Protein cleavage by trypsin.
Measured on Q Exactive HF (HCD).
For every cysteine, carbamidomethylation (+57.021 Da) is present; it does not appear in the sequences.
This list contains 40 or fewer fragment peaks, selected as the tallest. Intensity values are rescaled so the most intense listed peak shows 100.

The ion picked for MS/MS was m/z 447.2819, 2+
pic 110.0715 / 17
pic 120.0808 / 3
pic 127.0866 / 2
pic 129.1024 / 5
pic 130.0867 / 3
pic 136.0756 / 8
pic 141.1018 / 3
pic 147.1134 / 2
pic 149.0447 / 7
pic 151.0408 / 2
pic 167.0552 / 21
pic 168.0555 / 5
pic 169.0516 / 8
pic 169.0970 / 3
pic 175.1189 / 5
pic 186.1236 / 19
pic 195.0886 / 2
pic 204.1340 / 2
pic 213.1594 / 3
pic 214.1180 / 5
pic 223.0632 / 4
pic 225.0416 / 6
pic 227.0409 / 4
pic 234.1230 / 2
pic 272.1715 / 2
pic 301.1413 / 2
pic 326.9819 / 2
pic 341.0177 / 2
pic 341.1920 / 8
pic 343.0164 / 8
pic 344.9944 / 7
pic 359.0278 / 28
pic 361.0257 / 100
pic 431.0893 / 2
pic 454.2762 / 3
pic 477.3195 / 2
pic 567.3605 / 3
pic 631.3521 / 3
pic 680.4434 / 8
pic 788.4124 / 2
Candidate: NVLIIHGK
Chance of being right: 99%
Runners-up: n/a
Modifications: none
Monoisotopic mass: 892.5494 Da
Bond coverage: 6 of 7
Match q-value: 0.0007
Order not shown by the fragments: N1-V2
Fragment ions: 186.1236 = a2 | 110.0715 = immonium H | 680.4434 = y6 | 341.1920 = y3 | 214.1180 = b2 | 129.1024 = y1-H2O | 567.3605 = y5 | 454.2762 = y4 | 130.0867 = y1-NH3 | 204.1340 = y2 | 147.1134 = y1 | 477.3195 = internal-LIIH